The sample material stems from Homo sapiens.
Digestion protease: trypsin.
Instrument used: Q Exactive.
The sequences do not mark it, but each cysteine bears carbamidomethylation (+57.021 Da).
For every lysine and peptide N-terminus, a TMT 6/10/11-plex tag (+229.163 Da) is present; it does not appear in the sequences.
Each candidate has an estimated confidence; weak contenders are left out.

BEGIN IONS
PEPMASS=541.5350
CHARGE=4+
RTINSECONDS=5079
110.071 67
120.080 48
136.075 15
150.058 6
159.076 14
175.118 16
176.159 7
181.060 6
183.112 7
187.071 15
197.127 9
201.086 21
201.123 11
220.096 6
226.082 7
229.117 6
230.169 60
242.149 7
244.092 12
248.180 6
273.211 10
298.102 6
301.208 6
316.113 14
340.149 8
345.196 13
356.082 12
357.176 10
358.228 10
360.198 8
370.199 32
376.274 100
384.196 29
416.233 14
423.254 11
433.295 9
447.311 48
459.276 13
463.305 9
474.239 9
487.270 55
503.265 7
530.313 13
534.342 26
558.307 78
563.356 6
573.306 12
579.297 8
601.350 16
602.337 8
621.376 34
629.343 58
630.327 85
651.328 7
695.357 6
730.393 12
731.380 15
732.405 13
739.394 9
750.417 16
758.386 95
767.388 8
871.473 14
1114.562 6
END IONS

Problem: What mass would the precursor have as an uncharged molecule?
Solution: 2162.111 Da = 4 × (m/z − 1.00728).

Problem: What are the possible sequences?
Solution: {"AGEAAELQDAEVESSAK": 0.99}

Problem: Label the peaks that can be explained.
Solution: 159.076 internal SA, 187.071 internal GE, 201.086 internal EA, 201.123 internal EV-CO, 229.117 internal EV, 230.169 tag ion, 242.149 internal LQ, 244.092 internal QD, 273.211 a1, 298.102 internal DAE-H2O, 301.208 b1, 316.113 internal DAE, 357.176 internal LQD, 358.228 b2, 376.274 y1, 447.311 y2, 459.276 a3, 487.270 b3, 530.313 a4, 534.342 y3, 558.307 b4, 601.350 a5, 621.376 y4, 629.343 b5, 730.393 a6, 732.405 y5-H2O, 750.417 y5, 758.386 b6, 871.473 b7, 1114.562 b9

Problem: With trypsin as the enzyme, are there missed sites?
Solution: Zero missed sites.

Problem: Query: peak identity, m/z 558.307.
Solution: The peak at m/z 558.307 is b4: the first 4 residues (AGEA), charge 1+.

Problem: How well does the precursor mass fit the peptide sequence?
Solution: Referenced to the computed m/z of 541.5350, the error is 0.0 ppm.